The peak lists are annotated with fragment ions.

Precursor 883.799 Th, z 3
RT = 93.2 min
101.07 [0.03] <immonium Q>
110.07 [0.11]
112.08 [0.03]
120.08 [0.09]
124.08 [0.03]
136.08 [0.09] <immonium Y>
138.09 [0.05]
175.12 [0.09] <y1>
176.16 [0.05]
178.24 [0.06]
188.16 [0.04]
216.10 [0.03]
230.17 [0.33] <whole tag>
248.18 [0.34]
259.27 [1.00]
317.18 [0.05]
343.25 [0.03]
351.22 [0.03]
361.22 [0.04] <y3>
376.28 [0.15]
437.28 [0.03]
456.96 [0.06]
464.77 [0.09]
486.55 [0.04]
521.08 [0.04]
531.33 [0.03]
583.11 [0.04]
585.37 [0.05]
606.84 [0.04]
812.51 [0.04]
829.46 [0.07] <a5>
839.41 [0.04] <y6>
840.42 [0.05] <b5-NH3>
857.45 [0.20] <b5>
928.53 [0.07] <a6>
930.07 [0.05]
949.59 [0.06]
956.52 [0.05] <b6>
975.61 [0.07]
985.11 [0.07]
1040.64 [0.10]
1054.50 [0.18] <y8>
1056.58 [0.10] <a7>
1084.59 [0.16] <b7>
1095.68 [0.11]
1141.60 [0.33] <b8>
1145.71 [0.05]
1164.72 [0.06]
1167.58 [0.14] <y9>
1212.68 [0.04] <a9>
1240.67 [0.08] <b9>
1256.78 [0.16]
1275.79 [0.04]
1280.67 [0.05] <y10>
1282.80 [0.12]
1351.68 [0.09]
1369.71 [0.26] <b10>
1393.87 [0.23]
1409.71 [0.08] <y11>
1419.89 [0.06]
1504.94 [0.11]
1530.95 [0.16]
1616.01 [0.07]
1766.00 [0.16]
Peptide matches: {"(+229.16)-RPEMNVQGVELLSQYWESVR": "90%"}
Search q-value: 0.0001
Protein's organism: Bacillus subtilis
Measured neutral mass: 2648.375 Da
Order taken from the database: R1-N5, S13-Q14, Y15-E17, S18-V19

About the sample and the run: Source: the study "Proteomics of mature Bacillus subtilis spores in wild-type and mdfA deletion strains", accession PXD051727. The sample under study is from Bacillus subtilis PY79. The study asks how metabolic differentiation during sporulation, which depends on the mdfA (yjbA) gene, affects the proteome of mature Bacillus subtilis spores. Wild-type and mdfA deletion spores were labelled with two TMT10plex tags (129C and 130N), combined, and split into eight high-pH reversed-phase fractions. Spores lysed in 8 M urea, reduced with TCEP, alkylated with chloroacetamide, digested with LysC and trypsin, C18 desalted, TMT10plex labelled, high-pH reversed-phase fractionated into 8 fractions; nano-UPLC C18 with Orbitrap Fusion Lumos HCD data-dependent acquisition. Recorded for this sample: strain: PY79; material: mature spores; extract: high pH reversed-phase peptide fraction; fraction: 6. Digestion: trypsin.